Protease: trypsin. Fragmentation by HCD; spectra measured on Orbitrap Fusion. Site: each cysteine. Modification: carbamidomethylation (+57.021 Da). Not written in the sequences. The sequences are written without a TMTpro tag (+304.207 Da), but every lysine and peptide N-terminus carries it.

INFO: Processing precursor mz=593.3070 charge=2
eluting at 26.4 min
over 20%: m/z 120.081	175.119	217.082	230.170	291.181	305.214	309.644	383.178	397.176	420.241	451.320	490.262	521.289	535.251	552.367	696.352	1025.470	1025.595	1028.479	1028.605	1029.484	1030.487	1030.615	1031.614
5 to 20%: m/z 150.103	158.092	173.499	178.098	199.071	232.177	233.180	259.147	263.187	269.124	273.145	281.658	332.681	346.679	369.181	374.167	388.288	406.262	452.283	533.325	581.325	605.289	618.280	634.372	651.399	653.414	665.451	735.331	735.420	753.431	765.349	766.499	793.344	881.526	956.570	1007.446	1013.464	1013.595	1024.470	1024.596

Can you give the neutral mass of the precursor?
1184.599 Da, found by subtracting 1.00728 from the m/z and multiplying the difference by 2.

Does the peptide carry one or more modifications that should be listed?
None.

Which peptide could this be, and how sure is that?
FEDVSER, fairly high, 90%

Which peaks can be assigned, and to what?
120.081  Imm-F
158.092  y1-NH3
175.119  y1
305.214  tag ion
374.167  y3-NH3
452.283  b1
490.262  y4
581.325  b2
605.289  y5
696.352  b3

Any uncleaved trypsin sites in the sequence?
None present.

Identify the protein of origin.
Glutathione synthetase (Gss, P46413), residues 239 to 245.